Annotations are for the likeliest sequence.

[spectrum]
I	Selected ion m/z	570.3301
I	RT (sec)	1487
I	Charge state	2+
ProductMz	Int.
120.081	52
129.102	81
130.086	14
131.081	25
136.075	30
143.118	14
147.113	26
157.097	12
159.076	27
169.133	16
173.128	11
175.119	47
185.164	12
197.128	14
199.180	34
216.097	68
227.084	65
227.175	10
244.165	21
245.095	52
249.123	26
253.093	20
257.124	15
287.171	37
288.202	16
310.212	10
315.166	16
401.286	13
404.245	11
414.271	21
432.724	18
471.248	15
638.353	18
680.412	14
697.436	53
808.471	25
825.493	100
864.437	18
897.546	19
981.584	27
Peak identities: {"a2": 131.081, "b2": 159.076, "y1": 175.119, "b3": 216.097, "a4": 287.171, "y2": 288.202, "b4": 315.166, "y3": 401.286, "y6-NH3": 680.412, "y6": 697.436, "y7-NH3": 808.471, "y7": 825.493, "y9": 981.584}
Match: SAGVQQPALLR, probability 99%
Modifications: none
Intensity explained: 42%
Bond coverage: 7 of 10
From protein: Zinc finger protein 536 (ZNF536, O15090)
Taxon: Homo sapiens
Order not shown by the fragments: S1-A2, Q6-A8

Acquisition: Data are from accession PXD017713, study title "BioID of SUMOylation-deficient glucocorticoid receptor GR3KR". The sample material stems from Homo sapiens. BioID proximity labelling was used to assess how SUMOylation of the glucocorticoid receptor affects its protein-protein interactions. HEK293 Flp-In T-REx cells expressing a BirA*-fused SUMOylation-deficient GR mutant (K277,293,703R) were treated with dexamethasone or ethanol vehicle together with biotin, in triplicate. Sample details: strain: Flp-In 293 T-REx; material: cells; genotype: BirA*-GR3KR SUMOylation-deficient glucocorticoid receptor (K277,293,703R), tetracycline-inducible; treatment: dexamethasone; time: 6 h; extract: Strep-Tactin biotin pull-down. The protein sample was treated with trypsin for digestion. Precursors were fragmented using HCD; instrument: LTQ Orbitrap Elite.